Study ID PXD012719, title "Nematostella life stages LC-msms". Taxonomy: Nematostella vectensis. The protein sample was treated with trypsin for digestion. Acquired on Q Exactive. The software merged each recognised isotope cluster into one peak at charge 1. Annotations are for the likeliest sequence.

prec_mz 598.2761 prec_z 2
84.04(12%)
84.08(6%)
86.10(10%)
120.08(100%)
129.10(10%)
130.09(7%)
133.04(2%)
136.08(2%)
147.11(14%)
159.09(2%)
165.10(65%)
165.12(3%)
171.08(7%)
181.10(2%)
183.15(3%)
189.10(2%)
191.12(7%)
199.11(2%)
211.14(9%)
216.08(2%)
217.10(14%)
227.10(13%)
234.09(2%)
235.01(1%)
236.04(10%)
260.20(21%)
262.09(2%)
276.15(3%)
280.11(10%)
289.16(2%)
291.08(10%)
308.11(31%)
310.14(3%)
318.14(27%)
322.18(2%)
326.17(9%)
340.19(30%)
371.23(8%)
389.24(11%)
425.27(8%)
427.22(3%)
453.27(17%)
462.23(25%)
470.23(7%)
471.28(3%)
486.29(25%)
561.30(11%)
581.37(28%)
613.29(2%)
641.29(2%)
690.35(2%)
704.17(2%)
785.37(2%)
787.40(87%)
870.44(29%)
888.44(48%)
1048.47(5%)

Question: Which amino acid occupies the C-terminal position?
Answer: Lysine (K)

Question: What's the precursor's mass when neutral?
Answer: The calculation (m/z − 1.00728) × 2 returns 1194.538 Da.

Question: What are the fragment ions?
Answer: 147.11 (y1) | 276.15 (y2) | 462.23 (y3) | 561.30 (y4) | 690.35 (y5) | 787.40 (y6) | 888.44 (y7) | 1048.47 (y8) | 308.11 (b2) | 129.10 (y1-H2O) | 130.09 (y1-NH3) | 870.44 (y7-H2O) | 280.11 (a2) | 181.10 (int TP-H2O) | 199.11 (int TP) | 227.10 (int PE) | 234.09 (int C[Carbamidomethyl]T-CO) | 262.09 (int C[Carbamidomethyl]T) | 326.17 (int PEV) | 427.22 (int TPEV) | 84.04 (imm E-H2O) | 84.08 (imm K-NH3) | 120.08 (imm F) | 133.04 (imm C(cam)) | 159.09 (imm W)

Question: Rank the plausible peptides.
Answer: FC[Carbamidomethyl]TPEVWEK, almost certain